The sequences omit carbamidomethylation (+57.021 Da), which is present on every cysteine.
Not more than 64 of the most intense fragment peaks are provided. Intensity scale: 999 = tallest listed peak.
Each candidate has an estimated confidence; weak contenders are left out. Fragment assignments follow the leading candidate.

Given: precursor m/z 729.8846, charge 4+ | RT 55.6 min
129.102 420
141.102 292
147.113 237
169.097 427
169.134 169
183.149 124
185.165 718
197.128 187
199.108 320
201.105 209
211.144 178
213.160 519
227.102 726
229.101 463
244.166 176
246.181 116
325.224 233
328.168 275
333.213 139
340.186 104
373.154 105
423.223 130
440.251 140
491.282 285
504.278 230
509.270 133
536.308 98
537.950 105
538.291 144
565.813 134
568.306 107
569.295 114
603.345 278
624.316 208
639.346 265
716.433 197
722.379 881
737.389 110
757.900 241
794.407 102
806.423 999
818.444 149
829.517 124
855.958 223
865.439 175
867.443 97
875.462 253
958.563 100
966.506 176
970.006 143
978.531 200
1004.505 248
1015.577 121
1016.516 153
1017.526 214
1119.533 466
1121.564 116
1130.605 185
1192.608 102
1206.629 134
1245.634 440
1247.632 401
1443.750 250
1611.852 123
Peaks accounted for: y1 +K = 147.113; y2 +V = 246.181; y3 +S = 333.213; y5 +SA = 491.282; y8 +PMV = 818.444; y9 +G = 875.462; y10 +E = 1004.505; y11 +D = 1119.533; y12 +K = 1247.632; y12++ = 624.316; y14 +PV = 1443.750; y14++ = 722.379; y15++ +A = 757.900; y16 +P = 1611.852; y16++ = 806.423; y16+++ = 537.950; y17++ +V = 855.958; y19++ +PM = 970.006; y23+++ = 794.407; b2 +IP = 211.144; b3 +E = 340.186; b5 +PV = 536.308; b9 = 978.531; b10++ +P = 538.291; b11 +M = 1206.629; b14++ +VPA = 737.389; y1-H2O = 129.102; a2 = 183.149; internal-AP-CO = 141.102; internal-AP = 169.097; internal-PV-CO = 169.134; internal-PV = 197.128; internal-PE-CO = 199.108; internal-PM-CO = 201.105; internal-PE = 227.102; internal-PM = 229.101; internal-PVK = 325.224; internal-PMV = 328.168; internal-PEPV = 423.223; internal-PVKN(+0.98) = 440.251; internal-PVKN(+0.98)Q = 568.306; internal-PVKDE = 569.295; internal-PVKN(+0.98)QA = 639.346
Assignment: IPEPVKN(+0.98)QAPMVPAPVKDEGPMVSASVK
Conf.: 65%
Alternatives: IPEPVKNQ(+0.98)APMVPAPVKDEGPMVSASVK, 35%
The fragments leave the site open.
Source protein: Microtubule-associated protein 6 (MAP6, Q96JE9)
Taxon: Homo sapiens

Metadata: Sample organism: Homo sapiens. Sample details: clinical group: histologically normal; time: adult; material: frontal cortex; extract: basic reversed-phase peptide fractionation; method: basic reversed-phase fractionation, LTQ Orbitrap Elite; fraction: 06. The sample was digested using trypsin. Fragmentation method: HCD.